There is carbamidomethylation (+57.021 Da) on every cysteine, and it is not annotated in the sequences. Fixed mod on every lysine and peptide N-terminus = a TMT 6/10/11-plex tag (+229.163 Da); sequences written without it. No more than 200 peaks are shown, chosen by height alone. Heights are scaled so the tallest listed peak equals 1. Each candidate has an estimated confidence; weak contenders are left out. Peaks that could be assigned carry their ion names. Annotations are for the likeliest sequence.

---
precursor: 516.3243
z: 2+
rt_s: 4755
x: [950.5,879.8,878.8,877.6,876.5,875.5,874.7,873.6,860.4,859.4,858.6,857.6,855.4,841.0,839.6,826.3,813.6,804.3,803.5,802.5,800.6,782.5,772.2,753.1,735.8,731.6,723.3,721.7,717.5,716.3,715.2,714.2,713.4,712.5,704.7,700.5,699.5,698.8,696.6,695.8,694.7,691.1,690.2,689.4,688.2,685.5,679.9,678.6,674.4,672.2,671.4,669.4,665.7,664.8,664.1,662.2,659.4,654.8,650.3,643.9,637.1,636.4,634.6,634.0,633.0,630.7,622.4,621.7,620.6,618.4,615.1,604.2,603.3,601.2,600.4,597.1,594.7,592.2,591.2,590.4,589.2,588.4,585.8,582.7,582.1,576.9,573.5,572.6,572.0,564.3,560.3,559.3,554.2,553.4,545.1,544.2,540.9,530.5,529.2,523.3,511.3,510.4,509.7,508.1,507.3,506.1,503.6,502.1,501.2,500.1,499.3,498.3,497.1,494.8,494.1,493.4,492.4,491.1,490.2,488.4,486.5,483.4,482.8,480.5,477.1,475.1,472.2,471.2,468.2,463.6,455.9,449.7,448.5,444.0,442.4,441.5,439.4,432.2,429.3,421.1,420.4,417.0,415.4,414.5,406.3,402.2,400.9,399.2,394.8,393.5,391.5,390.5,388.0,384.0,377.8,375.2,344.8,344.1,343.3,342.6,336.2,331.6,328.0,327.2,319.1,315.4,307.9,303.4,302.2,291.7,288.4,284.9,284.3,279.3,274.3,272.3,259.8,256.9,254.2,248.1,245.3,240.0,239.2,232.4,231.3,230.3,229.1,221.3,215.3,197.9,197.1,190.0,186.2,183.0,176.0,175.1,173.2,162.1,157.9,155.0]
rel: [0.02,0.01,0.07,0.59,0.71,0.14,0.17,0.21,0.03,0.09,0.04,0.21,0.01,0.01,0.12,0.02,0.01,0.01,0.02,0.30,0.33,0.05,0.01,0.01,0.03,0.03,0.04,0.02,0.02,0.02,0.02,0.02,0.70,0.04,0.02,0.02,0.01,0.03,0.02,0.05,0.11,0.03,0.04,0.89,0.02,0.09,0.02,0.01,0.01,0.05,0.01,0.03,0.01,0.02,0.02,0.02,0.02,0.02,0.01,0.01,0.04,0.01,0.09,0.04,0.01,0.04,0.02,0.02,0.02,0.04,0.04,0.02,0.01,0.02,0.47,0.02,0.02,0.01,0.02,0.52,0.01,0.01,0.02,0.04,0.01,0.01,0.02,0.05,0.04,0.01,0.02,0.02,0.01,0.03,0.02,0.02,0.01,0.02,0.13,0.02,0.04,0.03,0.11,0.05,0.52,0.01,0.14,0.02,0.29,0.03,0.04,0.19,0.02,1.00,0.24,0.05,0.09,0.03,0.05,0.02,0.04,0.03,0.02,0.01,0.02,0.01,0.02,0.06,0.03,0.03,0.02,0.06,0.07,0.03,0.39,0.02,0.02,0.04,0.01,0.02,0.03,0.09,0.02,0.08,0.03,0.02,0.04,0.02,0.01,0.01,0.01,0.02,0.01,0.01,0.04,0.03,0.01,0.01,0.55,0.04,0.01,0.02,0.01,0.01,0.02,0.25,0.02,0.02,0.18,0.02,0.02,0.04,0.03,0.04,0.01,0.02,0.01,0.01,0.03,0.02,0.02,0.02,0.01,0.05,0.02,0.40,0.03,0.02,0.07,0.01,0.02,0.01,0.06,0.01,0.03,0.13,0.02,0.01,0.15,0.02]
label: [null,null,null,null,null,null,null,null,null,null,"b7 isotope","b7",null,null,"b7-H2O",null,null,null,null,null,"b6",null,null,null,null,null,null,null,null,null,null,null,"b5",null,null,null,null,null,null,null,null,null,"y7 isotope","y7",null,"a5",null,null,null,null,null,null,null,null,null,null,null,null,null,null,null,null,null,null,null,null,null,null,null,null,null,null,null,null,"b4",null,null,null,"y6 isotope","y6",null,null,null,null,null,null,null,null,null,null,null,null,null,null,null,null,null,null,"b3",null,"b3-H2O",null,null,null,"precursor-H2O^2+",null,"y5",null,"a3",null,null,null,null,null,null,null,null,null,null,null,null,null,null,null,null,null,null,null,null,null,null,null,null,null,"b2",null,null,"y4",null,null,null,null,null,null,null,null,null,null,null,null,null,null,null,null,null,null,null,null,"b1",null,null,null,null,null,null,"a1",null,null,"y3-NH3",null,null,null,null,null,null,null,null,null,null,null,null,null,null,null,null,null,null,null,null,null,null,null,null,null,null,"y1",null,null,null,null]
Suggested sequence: LVSALSGR, 99%
Elemental formula: C42[13C]4H83N12[15N]O13 | Mass error: +0.3 ppm | Share of listed intensity explained: 42% | Backbone bonds with an ion: 7 of 7 | Source protein: Narbonolide/10-deoxymethynolide synthase PikA1 (PAPYR_8948, A0ABQ8U9J5) | Residues: 4526-4533 | Neutral mass: 1030.634 Da

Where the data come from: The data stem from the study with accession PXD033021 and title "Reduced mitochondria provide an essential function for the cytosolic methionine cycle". The sample derives from Paratrimastix pyriformis. Conditions of this sample: material: cells; tmt channels: differential centrifugation subcellular fractions (LOPIT). Cleavage enzyme: trypsin. The instrument was Orbitrap Fusion, and the fragmentation method was CID. Fragment m/z values are accurate only to about 0.5.